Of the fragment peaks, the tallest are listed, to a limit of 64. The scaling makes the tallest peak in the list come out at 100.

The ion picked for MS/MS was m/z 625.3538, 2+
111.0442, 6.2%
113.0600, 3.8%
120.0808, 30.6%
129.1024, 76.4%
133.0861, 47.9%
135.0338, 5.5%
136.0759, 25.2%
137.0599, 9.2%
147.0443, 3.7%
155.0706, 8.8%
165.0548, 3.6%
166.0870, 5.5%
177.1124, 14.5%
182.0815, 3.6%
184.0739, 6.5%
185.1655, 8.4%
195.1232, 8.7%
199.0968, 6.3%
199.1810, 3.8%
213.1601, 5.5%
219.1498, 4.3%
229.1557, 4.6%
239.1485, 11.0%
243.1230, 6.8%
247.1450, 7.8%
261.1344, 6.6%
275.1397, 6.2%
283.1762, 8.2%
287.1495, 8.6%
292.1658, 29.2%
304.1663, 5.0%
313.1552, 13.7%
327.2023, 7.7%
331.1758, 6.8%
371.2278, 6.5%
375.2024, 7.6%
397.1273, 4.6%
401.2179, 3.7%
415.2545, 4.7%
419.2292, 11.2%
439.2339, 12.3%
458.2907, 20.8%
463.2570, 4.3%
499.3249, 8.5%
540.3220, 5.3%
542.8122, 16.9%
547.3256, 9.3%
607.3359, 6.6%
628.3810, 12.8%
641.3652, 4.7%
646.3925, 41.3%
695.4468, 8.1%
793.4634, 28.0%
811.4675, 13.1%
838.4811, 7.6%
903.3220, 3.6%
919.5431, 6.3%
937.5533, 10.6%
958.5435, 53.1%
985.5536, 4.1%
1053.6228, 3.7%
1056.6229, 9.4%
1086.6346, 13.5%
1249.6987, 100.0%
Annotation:
ion	m/z
y1 +F	166.0870
y2 +F	313.1552
y4 +KV	540.3220
y5 +T	641.3652
y7 +GL	811.4675
y8 +F	958.5435
y9 +K	1086.6346
b2 +YK	292.1658
b3 +F	439.2339
b7	838.4811
b8 +V	937.5533
b9²⁺ +F	542.8122
y7-H2O	793.4634
b2-NH3	275.1397
b8-H2O	919.5431
p	1249.6987
int FGLT	419.2292
imm. F	120.0808
imm. Y	136.0759
Rank 1: YKFGLTKVFF (0.99)
Mods: none; Chemical formula: C65H92N12O13; Share of listed intensity explained: 46%; Bonds covered: 8 of 9

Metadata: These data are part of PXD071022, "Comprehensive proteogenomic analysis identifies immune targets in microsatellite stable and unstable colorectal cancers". The sample material stems from Homo sapiens. These peptides were analyzed without prior protease digestion. Data were collected on Orbitrap Ascend.